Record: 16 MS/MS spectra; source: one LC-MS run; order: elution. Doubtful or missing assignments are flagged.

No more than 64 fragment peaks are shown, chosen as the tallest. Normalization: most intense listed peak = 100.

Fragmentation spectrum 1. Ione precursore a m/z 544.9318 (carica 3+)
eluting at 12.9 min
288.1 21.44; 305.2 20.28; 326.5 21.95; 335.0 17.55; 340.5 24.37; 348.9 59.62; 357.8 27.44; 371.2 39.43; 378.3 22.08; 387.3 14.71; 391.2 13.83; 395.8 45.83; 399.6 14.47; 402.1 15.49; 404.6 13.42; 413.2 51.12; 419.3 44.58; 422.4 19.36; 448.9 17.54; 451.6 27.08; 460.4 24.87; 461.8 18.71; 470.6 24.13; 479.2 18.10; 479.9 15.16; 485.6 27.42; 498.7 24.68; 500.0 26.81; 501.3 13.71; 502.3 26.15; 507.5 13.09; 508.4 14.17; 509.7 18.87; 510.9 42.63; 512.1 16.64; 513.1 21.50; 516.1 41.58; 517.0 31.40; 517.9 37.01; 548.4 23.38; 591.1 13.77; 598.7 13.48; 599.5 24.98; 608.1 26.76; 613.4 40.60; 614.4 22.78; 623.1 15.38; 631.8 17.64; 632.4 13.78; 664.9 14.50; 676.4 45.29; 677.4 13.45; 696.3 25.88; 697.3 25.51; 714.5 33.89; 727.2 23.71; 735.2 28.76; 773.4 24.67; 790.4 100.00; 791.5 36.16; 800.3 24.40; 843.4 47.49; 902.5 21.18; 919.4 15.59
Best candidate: KIENQTENQENSAK
Est. probability: 0.99
Could also be: none
Cleavages seen: 8 of 13
Explained peaks:
y3	305.2
b6 2+	357.8
b3	371.2
y7 2+	395.8
y4	419.3
b7 2+	422.4
y8 2+	460.4
b8 2+	479.2
y9 2+	510.9
y5	548.4
b10 2+	608.1
b5	613.4
y11 2+	631.8
b11 2+	664.9
y6	676.4
y6 iso1	677.4
b6	714.5
y7	790.4
y7 iso1	791.5
b7	843.4
y8	919.4

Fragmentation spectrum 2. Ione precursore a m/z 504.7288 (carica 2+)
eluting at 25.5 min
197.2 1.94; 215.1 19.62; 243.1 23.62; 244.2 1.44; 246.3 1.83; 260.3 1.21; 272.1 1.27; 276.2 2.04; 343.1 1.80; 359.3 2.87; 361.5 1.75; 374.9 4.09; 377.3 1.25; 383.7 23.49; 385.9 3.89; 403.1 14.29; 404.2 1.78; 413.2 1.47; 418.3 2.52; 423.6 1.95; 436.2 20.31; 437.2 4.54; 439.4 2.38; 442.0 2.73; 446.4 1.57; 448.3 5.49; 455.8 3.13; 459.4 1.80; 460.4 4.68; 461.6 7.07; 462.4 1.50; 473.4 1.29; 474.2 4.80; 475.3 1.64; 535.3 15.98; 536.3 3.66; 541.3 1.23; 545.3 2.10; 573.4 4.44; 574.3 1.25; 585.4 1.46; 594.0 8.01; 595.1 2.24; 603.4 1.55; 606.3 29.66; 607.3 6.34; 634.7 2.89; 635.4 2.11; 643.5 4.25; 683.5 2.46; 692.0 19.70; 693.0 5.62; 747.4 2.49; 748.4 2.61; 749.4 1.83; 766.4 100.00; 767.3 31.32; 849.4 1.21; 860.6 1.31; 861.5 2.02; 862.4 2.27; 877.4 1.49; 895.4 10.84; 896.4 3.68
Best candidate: IEC[Carbamidomethyl]AVC[Carbamidomethyl]EK
Est. probability: 0.99
Could also be: none
Cleavages seen: 7 of 7
Explained peaks:
a2	215.1
b2	243.1
y2	276.2
y6 2+	383.7
b3	403.1
b3 iso1	404.2
y3-H2O	418.3
y3	436.2
y3 iso1	437.2
y7 2+	448.3
b4	474.2
b4 iso1	475.3
y4	535.3
y4 iso1	536.3
a5	545.3
b5	573.4
b5 iso1	574.3
y5	606.3
y5 iso1	607.3
y6-H2O	748.4
y6	766.4
y6 iso1	767.3
b7	862.4
y7	895.4
y7 iso1	896.4

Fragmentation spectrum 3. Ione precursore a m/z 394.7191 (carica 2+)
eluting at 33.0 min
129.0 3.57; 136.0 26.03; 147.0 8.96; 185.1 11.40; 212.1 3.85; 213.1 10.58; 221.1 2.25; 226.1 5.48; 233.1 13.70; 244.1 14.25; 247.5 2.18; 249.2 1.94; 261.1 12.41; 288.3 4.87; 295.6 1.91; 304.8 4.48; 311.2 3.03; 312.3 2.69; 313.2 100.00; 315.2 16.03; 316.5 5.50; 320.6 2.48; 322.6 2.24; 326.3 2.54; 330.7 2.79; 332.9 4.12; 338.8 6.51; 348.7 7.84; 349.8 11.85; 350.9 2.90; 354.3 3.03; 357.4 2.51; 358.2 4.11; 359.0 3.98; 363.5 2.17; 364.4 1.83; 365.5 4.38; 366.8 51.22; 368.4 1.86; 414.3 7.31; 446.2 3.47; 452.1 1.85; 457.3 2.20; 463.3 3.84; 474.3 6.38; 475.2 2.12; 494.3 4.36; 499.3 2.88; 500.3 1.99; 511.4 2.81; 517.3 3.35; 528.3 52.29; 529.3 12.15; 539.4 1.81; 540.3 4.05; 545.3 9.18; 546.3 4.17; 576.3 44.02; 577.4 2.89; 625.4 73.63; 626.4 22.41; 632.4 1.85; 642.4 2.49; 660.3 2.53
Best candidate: YPNVAPK
Est. probability: 0.99
Could also be: none
Cleavages seen: 6 of 6
Explained peaks:
y1	147.0
y2-H2O	226.1
a2	233.1
y2	244.1
b2	261.1
y6 2+	313.2
y3	315.2
b3-NH3	358.2
y4	414.3
a4	446.2
b4-NH3	457.3
b4	474.3
b4 iso1	475.2
y5	528.3
y5 iso1	529.3
b5	545.3
b5 iso1	546.3
y6	625.4
y6 iso1	626.4
b6	642.4

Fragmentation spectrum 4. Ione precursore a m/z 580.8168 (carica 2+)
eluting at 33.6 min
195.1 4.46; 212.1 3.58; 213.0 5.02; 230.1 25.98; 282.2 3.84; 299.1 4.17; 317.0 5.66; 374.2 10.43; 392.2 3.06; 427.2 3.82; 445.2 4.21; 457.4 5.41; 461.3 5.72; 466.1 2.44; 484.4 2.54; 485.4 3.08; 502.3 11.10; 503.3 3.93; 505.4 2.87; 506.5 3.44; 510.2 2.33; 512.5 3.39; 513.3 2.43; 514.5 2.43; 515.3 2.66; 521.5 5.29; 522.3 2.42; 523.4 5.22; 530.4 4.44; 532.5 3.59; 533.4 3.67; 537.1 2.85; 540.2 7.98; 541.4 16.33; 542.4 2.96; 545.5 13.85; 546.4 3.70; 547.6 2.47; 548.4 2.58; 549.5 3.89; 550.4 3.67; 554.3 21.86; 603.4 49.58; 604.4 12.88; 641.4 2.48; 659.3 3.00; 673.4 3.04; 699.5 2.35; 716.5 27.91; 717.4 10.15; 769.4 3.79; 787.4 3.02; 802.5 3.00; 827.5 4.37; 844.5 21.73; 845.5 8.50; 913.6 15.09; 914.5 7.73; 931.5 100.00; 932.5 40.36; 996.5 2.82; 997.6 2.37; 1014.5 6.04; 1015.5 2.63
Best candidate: TQSQLTQNIK
Est. probability: 0.99
Could also be: none
Cleavages seen: 7 of 9
Explained peaks:
b2-H2O	212.1
b2-NH3	213.0
b2	230.1
b3-H2O	299.1
y3	374.2
b4-H2O	427.2
b4	445.2
y4-H2O	484.4
y4-NH3	485.4
y4	502.3
y4 iso1	503.3
b5-NH3	541.4
b5-NH3 iso1	542.4
y5	603.4
y5 iso1	604.4
b6	659.3
y6	716.5
y6 iso1	717.4
b7-H2O	769.4
b7	787.4
y7-NH3	827.5
y7	844.5
y7 iso1	845.5
y8	931.5
y8 iso1	932.5
b9-H2O	996.5
b9	1014.5
b9 iso1	1015.5

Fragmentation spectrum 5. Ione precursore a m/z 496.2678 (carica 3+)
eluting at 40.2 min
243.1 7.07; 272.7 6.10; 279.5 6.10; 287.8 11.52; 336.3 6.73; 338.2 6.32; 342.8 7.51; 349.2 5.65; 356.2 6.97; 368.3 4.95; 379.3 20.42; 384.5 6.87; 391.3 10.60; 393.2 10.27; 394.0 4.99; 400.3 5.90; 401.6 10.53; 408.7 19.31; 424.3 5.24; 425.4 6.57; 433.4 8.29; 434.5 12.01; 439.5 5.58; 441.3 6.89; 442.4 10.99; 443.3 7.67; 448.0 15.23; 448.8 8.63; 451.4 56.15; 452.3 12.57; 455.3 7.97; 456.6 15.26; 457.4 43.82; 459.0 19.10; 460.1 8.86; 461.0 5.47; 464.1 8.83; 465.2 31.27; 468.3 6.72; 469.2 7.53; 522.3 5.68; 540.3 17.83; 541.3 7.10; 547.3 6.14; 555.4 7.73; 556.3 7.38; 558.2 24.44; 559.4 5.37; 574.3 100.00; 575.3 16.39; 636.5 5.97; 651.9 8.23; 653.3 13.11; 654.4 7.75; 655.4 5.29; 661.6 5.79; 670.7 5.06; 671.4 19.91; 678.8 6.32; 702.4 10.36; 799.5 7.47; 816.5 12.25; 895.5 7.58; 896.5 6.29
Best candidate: IGSNSVLNQPQTTK
Est. probability: 0.45
Could also be: LGSNSVLNQPQTTK 0.45
Explained peaks (top candidate):
y5 2+	287.8
b7 2+	336.3
y3	349.2
b8 2+	393.2
y7 2+	408.7
b5-H2O	441.3
b9 2+	457.4
y8 2+	465.2
b6-H2O	540.3
b6	558.2
b6 iso1	559.4
y5	574.3
y5 iso1	575.3
b7-H2O	653.3
b7	671.4
y6	702.4
y7	816.5
b9-H2O	895.5

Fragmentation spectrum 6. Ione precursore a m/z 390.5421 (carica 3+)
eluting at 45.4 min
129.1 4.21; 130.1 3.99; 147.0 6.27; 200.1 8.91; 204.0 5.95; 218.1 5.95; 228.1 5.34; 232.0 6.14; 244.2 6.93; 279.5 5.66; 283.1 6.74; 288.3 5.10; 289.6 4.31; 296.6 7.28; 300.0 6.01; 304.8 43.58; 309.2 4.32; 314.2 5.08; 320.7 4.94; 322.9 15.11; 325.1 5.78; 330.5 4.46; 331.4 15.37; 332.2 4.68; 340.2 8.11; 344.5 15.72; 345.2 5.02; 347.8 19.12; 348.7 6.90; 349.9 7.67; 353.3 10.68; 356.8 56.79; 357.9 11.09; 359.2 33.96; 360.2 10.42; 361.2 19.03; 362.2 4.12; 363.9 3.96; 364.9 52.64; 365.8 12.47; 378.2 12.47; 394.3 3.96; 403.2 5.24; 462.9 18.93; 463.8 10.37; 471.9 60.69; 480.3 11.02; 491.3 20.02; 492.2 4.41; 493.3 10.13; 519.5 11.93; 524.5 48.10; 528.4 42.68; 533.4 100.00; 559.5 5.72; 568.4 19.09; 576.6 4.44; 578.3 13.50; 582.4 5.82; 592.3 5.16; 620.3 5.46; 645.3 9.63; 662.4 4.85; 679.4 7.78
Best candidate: NLHLNSLC[Carbamidomethyl]AK
Est. probability: 0.99
Could also be: none
Cleavages seen: 8 of 9
Explained peaks:
y1	147.0
a2 or y2-H2O	200.1
y2	218.1
b2	228.1
b6-H2O 2+	331.4
b6 2+	340.2
y3-NH3	361.2
y3-NH3 iso1	362.2
y3	378.2
y7 2+	403.2
y8-H2O 2+	462.9
y8 2+	471.9
y4	491.3
y4 iso1	492.2
y9-H2O 2+	519.5
y9 2+	528.4
y5	578.3
b5	592.3
b6	679.4

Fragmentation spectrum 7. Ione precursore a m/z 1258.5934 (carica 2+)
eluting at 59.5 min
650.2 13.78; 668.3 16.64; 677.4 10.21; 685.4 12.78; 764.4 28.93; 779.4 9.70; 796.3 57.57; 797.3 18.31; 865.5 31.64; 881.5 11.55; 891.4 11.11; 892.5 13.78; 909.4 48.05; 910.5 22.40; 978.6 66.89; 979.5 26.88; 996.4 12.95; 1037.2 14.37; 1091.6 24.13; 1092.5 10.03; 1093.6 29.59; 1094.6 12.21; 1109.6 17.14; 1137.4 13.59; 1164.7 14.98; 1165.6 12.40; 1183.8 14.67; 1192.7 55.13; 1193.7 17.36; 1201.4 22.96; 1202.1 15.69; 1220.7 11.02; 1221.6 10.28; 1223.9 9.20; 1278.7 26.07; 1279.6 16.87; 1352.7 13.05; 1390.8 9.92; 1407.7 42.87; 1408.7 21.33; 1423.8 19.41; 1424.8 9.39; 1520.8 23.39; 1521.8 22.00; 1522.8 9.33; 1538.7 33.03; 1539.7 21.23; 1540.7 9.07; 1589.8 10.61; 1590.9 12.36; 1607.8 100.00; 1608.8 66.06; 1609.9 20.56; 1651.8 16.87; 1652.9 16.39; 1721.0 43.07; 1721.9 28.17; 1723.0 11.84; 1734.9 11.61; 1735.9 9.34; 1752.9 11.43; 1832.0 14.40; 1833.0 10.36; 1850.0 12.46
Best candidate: DQAESHQISLENADLTSTNSVEK
Est. probability: 0.99
Could also be: none
Cleavages seen: 15 of 22
Explained peaks:
b6	668.3
y6	677.4
y7	764.4
b7-NH3	779.4
b7	796.3
b7 iso1	797.3
y8	865.5
a8	881.5
b8-H2O	891.4
b8-NH3	892.5
b8	909.4
b8 iso1	910.5
y9	978.6
b9	996.4
y19 2+	1037.2
b10-H2O	1091.6
y10	1093.6
y10 iso1	1094.6
b10	1109.6
y21 2+	1137.4
y11	1164.7
y11 iso1	1165.6
y22 2+	1201.4
y12	1278.7
y12 iso1	1279.6
b12	1352.7
y13	1407.7
y13 iso1	1408.7
b13	1423.8
b13 iso1	1424.8
y14	1520.8
y14 iso1	1521.8
b14	1538.7
b14 iso1	1539.7
y15-H2O	1589.8
y15	1607.8
y15 iso1	1608.8
b15	1651.8
b15 iso1	1652.9
y16	1721.0
y16 iso1	1721.9
b16-H2O	1734.9
b16-H2O iso1	1735.9
b16	1752.9

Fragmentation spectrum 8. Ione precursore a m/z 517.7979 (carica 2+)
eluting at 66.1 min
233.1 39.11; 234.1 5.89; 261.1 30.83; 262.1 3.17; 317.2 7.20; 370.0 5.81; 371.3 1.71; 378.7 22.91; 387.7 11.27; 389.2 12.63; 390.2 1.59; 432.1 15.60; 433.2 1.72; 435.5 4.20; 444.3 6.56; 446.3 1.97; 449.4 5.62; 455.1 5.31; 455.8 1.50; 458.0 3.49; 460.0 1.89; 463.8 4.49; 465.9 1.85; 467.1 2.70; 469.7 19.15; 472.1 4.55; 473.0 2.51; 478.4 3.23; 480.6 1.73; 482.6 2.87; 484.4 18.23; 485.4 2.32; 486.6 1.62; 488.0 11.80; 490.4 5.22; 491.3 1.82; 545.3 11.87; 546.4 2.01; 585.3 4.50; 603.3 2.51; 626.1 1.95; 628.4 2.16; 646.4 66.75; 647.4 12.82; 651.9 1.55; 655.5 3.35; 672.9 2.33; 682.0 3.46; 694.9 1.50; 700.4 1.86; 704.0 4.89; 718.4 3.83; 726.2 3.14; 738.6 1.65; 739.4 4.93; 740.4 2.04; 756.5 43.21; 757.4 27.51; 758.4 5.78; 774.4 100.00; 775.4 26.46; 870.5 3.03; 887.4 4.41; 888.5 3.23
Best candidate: FLQTIDGLK
Est. probability: 0.99
Could also be: none
Cleavages seen: 8 of 8
Explained peaks:
a2	233.1
b2	261.1
y3	317.2
y7-H2O 2+	378.7
y7 2+	387.7
b3	389.2
b3 iso1	390.2
y4	432.1
y4 iso1	433.2
y8 2+	444.3
b4	490.4
b4 iso1	491.3
y5	545.3
y5 iso1	546.4
b5-H2O	585.3
b5	603.3
y6-H2O	628.4
y6	646.4
y6 iso1	647.4
b6	718.4
y7	774.4
b7	775.4
y8	887.4
b8	888.5

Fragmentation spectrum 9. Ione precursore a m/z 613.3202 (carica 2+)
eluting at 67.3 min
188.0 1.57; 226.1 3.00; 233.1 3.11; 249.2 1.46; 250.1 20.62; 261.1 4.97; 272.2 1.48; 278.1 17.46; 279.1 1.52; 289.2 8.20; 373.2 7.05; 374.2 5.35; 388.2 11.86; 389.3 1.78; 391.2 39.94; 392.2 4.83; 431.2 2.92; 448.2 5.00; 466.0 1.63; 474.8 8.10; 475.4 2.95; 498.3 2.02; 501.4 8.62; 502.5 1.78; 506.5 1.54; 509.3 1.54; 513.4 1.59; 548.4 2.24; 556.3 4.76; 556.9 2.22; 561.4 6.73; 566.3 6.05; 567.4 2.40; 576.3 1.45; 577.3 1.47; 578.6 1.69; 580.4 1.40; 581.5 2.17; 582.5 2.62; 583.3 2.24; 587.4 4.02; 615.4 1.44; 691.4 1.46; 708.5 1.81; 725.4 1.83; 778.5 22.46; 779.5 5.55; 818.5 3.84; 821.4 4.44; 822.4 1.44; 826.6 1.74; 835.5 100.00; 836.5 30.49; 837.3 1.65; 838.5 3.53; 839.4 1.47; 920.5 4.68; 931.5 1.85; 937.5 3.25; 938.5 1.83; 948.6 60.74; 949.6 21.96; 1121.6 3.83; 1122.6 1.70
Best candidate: NYLGYNLVNR
Est. probability: 0.99
Could also be: none
Cleavages seen: 7 of 9
Explained peaks:
a2	250.1
b2-NH3	261.1
b2	278.1
y2	289.2
b3-H2O	373.2
y3	388.2
y3 iso1	389.3
b3	391.2
b3 iso1	392.2
b4-NH3	431.2
b4	448.2
y8 2+	474.8
y4	501.4
y4 iso1	502.5
y9 2+	556.3
b6	725.4
y6	778.5
y6 iso1	779.5
y7-NH3	818.5
b7-NH3	821.4
b7-NH3 iso1	822.4
y7	835.5
y7 iso1	836.5
b7	838.5
b7 iso1	839.4
b8-NH3	920.5
b8	937.5
b8 iso1	938.5
y8	948.6
y8 iso1	949.6

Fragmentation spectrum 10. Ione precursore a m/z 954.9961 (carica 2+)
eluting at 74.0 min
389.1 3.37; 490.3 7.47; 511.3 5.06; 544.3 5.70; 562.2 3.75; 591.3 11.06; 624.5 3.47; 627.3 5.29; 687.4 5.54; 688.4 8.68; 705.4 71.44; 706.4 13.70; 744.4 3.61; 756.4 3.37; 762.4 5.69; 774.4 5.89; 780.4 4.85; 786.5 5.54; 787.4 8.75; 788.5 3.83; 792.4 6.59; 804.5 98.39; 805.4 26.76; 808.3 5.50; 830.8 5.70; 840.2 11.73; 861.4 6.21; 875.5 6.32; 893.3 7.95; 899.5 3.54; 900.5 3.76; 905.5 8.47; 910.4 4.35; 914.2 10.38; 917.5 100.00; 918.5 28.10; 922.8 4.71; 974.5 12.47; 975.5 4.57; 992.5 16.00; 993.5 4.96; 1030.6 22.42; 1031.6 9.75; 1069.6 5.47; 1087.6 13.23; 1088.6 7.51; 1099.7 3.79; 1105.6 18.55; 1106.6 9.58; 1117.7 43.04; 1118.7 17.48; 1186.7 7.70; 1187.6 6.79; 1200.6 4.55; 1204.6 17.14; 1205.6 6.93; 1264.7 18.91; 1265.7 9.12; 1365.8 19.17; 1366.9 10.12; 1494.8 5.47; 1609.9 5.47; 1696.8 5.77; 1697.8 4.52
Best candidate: VLSDETM[Oxidation]SLIVNTTIEK
Est. probability: 0.99
Could also be: none
Cleavages seen: 14 of 16
Explained peaks:
y3	389.1
y4	490.3
b5	544.3
y5	591.3
b6-H2O	627.3
y6-H2O	687.4
y6-NH3	688.4
y6	705.4
y6 iso1	706.4
b7-H2O	774.4
y7-H2O	786.5
y7-NH3	787.4
y7-NH3 iso1	788.5
b7	792.4
y7	804.5
y15-H2O 2+	840.2
b8-H2O	861.4
y8-H2O	899.5
y8-NH3	900.5
y16 2+	905.5
y8	917.5
y8 iso1	918.5
b9-H2O	974.5
b9-H2O iso1	975.5
b9	992.5
b9 iso1	993.5
y9	1030.6
y9 iso1	1031.6
b10-H2O	1087.6
b10-H2O iso1	1088.6
y10-H2O	1099.7
b10	1105.6
b10 iso1	1106.6
y10	1117.7
y10 iso1	1118.7
b11-H2O	1186.7
b11-H2O iso1	1187.6
b11	1204.6
b11 iso1	1205.6
y11	1264.7
y11 iso1	1265.7
y12	1365.8
y12 iso1	1366.9
y13	1494.8
y14	1609.9
y15	1696.8
y15 iso1	1697.8

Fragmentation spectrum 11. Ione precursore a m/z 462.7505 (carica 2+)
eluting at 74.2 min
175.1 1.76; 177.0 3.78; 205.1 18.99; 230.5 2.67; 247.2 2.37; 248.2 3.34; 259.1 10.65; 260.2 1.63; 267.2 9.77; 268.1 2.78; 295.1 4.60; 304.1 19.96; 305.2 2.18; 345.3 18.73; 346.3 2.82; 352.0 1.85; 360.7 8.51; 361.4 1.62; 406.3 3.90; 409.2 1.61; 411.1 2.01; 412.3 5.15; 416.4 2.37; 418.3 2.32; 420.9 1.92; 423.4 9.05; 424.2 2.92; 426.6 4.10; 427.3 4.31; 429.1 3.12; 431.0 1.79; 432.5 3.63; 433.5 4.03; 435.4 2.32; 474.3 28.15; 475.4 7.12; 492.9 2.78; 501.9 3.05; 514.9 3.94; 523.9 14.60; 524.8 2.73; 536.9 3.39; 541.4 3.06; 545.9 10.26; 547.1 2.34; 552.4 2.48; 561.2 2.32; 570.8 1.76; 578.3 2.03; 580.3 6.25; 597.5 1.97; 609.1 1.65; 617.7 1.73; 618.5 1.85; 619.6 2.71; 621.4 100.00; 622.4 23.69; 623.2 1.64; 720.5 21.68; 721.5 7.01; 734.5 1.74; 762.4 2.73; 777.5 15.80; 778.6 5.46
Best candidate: FGVFEGIR
Est. probability: 0.99
Could also be: none
Cleavages seen: 6 of 7
Explained peaks:
y1	175.1
b2	205.1
b3	304.1
y3	345.3
y6 2+	360.7
y4	474.3
y4 iso1	475.4
a5	552.4
b5	580.3
y5	621.4
y5 iso1	622.4
y6	720.5
y6 iso1	721.5
y7	777.5
y7 iso1	778.6

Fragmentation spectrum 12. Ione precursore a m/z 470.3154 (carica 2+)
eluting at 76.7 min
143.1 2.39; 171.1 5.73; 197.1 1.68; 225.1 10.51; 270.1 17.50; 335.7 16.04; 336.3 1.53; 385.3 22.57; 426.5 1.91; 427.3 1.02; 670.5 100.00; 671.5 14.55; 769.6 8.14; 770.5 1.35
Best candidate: GLVPIVTLK
Est. probability: 0.90
Could also be: none
Cleavages seen: 2 of 8
Explained peaks:
a2	143.1
b2	171.1
b3	270.1
y6 2+	335.7
y7 2+	385.3
y6	670.5
y6 iso1	671.5
y7	769.6
y7 iso1	770.5

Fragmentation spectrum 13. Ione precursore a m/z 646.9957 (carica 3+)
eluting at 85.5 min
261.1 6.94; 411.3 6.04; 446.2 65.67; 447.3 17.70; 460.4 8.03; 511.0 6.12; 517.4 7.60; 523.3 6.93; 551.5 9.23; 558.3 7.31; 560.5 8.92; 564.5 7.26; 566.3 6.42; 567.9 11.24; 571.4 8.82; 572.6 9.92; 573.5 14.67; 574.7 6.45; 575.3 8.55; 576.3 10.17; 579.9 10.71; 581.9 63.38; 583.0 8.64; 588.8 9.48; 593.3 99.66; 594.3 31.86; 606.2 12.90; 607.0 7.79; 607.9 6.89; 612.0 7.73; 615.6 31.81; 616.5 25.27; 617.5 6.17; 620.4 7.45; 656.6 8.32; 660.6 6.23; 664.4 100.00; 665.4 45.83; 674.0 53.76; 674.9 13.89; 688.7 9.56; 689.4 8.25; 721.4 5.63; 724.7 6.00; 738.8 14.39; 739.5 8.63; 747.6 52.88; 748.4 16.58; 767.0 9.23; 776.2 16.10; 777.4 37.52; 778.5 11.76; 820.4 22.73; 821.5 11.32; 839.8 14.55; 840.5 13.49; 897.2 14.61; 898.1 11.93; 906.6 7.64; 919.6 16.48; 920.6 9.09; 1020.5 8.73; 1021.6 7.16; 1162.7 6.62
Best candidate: SNRFESVVNELAFGQNK
Est. probability: 0.99
Could also be: none
Cleavages seen: 11 of 16
Explained peaks:
y2	261.1
y4	446.2
y4 iso1	447.3
b8 2+	460.4
y9 2+	511.0
b9 2+	517.4
y10 2+	560.5
y5-H2O	575.3
y5-NH3	576.3
b10 2+	581.9
y5	593.3
y5 iso1	594.3
y6	664.4
y6 iso1	665.4
b12 2+	674.0
b6	721.4
b13 2+	747.6
b14-H2O 2+	767.0
b14 2+	776.2
y7	777.4
y7 iso1	778.5
b7	820.4
b7 iso1	821.5
b15 2+	839.8
b16 2+	897.2
y8	906.6
b8	919.6
b8 iso1	920.6
y9	1020.5
y9 iso1	1021.6
b10	1162.7

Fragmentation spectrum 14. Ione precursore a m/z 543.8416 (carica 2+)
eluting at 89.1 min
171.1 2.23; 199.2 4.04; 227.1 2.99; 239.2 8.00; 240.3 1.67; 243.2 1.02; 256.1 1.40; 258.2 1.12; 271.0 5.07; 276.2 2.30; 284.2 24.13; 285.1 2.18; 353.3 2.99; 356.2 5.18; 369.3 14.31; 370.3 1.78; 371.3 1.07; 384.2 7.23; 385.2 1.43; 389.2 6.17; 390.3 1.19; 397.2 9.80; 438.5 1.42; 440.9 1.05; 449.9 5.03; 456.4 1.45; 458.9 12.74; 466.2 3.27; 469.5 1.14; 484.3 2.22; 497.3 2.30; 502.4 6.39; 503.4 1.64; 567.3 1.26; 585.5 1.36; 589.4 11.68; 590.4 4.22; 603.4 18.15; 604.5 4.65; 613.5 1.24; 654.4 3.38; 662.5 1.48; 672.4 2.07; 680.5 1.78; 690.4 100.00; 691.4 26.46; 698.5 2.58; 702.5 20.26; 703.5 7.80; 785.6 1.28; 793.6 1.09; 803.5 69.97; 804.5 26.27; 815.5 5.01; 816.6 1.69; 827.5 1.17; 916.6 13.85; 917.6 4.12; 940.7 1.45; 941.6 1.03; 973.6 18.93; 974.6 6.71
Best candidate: IGIISTLLEK
Est. probability: 0.99
Could also be: none
Cleavages seen: 8 of 9
Explained peaks:
b2	171.1
y2	276.2
b3	284.2
a4	369.3
y3	389.2
y3 iso1	390.3
b4	397.2
y8 2+	458.9
y4	502.4
y4 iso1	503.4
y5	603.4
y5 iso1	604.5
y6-H2O	672.4
y6	690.4
y6 iso1	691.4
b7	698.5
y7	803.5
y7 iso1	804.5
y8	916.6
y8 iso1	917.6
y9	973.6
y9 iso1	974.6

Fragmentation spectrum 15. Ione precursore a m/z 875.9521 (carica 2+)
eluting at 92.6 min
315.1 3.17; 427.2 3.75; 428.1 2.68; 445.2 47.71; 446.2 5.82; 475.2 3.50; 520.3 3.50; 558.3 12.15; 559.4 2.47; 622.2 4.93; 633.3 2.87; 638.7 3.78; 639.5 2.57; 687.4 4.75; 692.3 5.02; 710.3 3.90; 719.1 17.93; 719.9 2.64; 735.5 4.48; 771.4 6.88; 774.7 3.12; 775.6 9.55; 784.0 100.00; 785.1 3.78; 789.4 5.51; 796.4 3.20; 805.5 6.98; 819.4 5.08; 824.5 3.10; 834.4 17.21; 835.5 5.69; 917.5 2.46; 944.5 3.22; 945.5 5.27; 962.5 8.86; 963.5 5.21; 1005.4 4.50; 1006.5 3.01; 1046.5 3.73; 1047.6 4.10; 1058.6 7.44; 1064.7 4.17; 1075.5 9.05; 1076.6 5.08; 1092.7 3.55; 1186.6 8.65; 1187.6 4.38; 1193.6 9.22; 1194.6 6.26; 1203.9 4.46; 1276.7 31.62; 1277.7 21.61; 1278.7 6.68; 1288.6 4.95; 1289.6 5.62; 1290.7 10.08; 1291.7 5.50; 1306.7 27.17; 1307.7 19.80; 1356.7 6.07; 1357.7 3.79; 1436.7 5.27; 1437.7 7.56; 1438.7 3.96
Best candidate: EAIFSQLQFEIPNSK
Est. probability: 0.99
Could also be: none
Cleavages seen: 8 of 14
Explained peaks:
y4-H2O	427.2
y4	445.2
y4 iso1	446.2
a5	520.3
y5	558.3
y5 iso1	559.4
y6	687.4
b7-H2O	771.4
b7	789.4
y7	834.4
y7 iso1	835.5
b8	917.5
y8-H2O	944.5
y8-NH3	945.5
y8	962.5
y8 iso1	963.5
b9-H2O	1046.5
y9-NH3	1058.6
b9	1064.7
y9	1075.5
y9 iso1	1076.6
y10-NH3	1186.6
y10-NH3 iso1	1187.6
b10	1193.6
b10 iso1	1194.6
b11-H2O	1288.6
b11-NH3	1289.6
y11	1290.7
y11 iso1	1291.7
b11	1306.7
b11 iso1	1307.7
y12	1437.7
y12 iso1	1438.7

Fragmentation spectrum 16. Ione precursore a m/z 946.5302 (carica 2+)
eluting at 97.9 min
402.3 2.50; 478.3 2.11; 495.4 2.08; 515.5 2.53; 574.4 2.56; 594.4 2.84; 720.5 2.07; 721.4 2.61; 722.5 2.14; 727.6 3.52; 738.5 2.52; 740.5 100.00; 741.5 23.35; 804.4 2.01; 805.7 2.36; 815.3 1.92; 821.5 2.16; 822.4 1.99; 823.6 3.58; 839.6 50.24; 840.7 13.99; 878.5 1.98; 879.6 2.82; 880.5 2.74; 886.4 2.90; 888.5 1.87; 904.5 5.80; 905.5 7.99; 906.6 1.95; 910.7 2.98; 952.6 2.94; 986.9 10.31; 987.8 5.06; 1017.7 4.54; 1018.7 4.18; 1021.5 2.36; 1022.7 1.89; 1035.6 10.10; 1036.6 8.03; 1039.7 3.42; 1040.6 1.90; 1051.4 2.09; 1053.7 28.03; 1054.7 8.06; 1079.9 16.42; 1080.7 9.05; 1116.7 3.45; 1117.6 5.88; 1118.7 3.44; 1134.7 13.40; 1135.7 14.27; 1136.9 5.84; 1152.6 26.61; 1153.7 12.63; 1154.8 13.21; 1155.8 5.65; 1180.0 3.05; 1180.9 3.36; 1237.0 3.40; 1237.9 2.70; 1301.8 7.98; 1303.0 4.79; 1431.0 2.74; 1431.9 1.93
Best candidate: IANYEFTTLVPQLGVVK
Est. probability: 0.99
Could also be: none
Cleavages seen: 8 of 16
Explained peaks:
y4	402.3
y5	515.5
b5-NH3	574.4
b6-H2O	720.5
b6-NH3	721.4
b6	738.5
y7	740.5
y7 iso1	741.5
y8	839.6
y8 iso1	840.7
y9	952.6
b9-H2O or y10-H2O	1035.6
y10 or b9	1053.7
b10-H2O	1134.7
b10-NH3	1135.7
b10	1152.6
b10 iso1	1153.7
y11	1154.8
y11 iso1	1155.8
y12	1301.8
y12 iso1	1303.0
y13	1431.0
y13 iso1	1431.9

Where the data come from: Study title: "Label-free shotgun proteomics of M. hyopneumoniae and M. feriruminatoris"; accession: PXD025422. Organisms in this study: Mesomycoplasma hyopneumoniae 232 and Mycoplasma feriruminatoris. The sample: strain: 232; material: cells; medium: Hayflick medium without glucose with 0.5% sodium pyruvate; time: 48 h growth. The peptides result from digestion with trypsin. MS instrument: LTQ Orbitrap Velos | fragmentation: CID. Low-resolution MS/MS; allow 0.5 m/z on fragment masses.